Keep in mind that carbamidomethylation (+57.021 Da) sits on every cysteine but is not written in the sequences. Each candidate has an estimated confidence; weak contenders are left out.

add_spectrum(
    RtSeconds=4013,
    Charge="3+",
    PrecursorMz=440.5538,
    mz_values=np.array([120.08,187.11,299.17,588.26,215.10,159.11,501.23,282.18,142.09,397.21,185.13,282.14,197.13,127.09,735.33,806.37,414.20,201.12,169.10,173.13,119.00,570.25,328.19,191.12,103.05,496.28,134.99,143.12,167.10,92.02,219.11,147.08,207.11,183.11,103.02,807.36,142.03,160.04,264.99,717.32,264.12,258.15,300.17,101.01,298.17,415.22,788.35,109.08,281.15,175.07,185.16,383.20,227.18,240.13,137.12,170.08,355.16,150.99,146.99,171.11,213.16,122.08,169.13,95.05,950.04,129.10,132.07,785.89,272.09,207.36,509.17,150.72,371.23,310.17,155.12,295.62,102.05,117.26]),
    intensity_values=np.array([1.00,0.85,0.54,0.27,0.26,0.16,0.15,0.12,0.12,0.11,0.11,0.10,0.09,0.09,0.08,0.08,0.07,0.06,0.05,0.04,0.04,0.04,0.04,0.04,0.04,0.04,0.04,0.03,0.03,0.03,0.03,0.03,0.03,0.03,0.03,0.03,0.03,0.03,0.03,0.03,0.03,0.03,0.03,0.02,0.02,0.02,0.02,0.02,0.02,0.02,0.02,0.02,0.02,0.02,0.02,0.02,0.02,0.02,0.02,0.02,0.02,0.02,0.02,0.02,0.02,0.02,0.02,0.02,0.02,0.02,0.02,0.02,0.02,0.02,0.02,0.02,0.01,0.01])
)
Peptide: DVLSVAFSSDNR[Label:13C(6)15N(4)]
Conf.: high
Mods: a heavy SILAC label on R12
Formula: C49[13C]6H88N12[15N]4O21
Error: +0.2 ppm
Share of listed intensity explained: 74%
Bond coverage: 10 of 11
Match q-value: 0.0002
Protein match: Small ribosomal subunit protein RACK1 (RACK1, P63244)
Species: Homo sapiens
Precursor neutral mass: 1318.640 Da
Order not fixed by the main ion series: D1-V2
Peak assignments: 120.08 (immonium F) | 143.12 (int VA-CO) | 147.08 (int SS-CO) | 171.11 (int VA) | 173.13 (int LS-CO) | 175.07 (int SS) | 183.11 (int LS-H2O) | 185.13 (y1) | 185.16 (int VL-CO) | 187.11 (a2) | 191.12 (int AF-CO) | 201.12 (int LS) | 213.16 (int VL) | 215.10 (b2) | 219.11 (int AF) | 240.13 (int SVA-H2O) | 258.15 (int SVA) | 282.14 (y2-NH3) | 299.17 (y2) | 310.17 (b3-H2O) | 328.19 (b3) | 371.23 (int LSVA) | 397.21 (b4-H2O) | 414.20 (y3) | 415.22 (b4) | 496.28 (b5-H2O) | 501.23 (y4) | 570.25 (y5-H2O) | 588.26 (y5) | 717.32 (y6-H2O) | 735.33 (y6) | 788.35 (y7-H2O) | 806.37 (y7)

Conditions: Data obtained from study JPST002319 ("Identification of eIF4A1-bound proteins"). Sampled organism(s): Homo sapiens. Recorded for this sample: strain: HEK293; material: cells; extract: streptavidin pulldown; silac mix: light naive cells vs heavy SBP-tagged eIF4A1-expressing cells. Peptides were generated by digestion with trypsin. Data acquired on Q Exactive.